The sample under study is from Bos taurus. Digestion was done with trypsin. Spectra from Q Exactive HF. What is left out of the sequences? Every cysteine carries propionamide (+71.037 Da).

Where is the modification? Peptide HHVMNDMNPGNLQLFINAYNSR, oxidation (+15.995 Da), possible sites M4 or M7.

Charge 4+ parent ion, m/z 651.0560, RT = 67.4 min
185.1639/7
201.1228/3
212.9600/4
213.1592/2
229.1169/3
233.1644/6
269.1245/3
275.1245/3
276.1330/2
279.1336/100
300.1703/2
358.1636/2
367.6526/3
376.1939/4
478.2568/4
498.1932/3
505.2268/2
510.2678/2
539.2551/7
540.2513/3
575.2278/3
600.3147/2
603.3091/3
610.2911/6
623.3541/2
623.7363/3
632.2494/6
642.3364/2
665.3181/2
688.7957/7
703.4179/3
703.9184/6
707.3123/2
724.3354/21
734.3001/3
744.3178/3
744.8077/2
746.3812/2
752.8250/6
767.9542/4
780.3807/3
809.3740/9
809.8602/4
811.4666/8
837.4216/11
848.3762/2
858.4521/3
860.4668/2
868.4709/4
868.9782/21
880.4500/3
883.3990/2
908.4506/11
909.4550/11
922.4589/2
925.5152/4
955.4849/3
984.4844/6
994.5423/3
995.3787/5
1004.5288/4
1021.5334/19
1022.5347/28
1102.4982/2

M7 is the modified position, so the peptide reads HHVMNDM(+15.99)NPGNLQLFINAYNSR. What is seen for b6++ at 367.6526, b4 at 505.2268 and b6 at 734.3001 fits M7 and does not fit M4.

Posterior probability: 0.98
Peak identities: 376.1939 [y3], 539.2551 [y4], 610.2911 [y5], 724.3354 [y6], 837.4216 [y7], 984.4844 [y8], 275.1245 [b2], 505.2268 [b4], 734.3001 [b6], 367.6526 [b6++], 995.3787 [b8], 498.1932 [b8++], 575.2278 [b10++], 632.2494 [b11++], 688.7957 [b12++], 752.8250 [b13++], 809.3740 [b14++], 707.3123 [y6-NH3], 746.3812 [y13-H2O++], 623.7363 [b11-NH3++], 744.3178 [b13-NH3++], 269.1245 [NPG internal], 510.2678 [PGNLQ internal]